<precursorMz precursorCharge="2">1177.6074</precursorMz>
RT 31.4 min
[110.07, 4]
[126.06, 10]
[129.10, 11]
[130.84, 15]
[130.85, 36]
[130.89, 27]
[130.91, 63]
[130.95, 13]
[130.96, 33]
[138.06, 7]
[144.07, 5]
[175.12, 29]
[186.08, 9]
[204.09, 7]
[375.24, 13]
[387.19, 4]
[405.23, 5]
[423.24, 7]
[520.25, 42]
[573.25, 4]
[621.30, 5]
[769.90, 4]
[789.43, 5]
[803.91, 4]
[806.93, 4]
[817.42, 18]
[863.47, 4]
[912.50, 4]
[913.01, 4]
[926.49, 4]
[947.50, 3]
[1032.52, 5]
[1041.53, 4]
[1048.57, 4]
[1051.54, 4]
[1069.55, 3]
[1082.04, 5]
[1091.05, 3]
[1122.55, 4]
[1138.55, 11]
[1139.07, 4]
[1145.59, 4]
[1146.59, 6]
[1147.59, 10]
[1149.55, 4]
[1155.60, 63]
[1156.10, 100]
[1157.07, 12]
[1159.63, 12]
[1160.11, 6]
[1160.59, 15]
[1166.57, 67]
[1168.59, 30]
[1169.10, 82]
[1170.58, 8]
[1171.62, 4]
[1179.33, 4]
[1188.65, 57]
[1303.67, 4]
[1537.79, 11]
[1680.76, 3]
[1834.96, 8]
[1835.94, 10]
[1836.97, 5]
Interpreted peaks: 175.12 [y1], 375.24 [y3], 947.50 [y8], 1188.65 [y10], 1303.67 [y11], 1537.79 [y13], 1834.96 [y16], 405.23 [b3], 520.25 [b4], 621.30 [b5], 817.42 [b7], 1051.54 [b9], 1166.57 [b10], 803.91 [b14^2+], 1171.62 [y10-NH3], 1149.55 [b10-NH3], 1082.04 [b19-NH3^2+], 789.43 [a7], 1168.59 [precursor-H2O^2+], 1169.10 [precursor-NH3^2+], 110.07 [H immonium]
Proposed peptide: TFRDTPVPHDQLAQIMETVR, probability 99%
Modifications: none
Formula: C102H164N30O32S
Calculated mass: 2353.1849 Da
Precursor mass error: +6.5 ppm
Share of listed intensity explained: 42%
Backbone bonds with an ion: 10 of 19
Protein: Nitroreductase family protein (DVU_1220, Q72CR3)
Residues: 96-115
Order not shown by the fragments: T1-R3, P6-V7, P8-H9, Q11-L12, A13-Q14, I15-E17, T18-V19

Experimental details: The study covers Nitratidesulfovibrio vulgaris str. Hildenborough and Methanococcus maripaludis S2. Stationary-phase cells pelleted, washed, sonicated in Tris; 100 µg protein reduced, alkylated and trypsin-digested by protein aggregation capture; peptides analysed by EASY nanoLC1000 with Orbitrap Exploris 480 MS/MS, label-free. Sample details: material: whole cells; medium: CCMA medium, anaerobic, 37 °C; time: stationary phase. The peptides result from digestion with trypsin. MS instrument: Orbitrap Exploris 480 | fragmentation: HCD.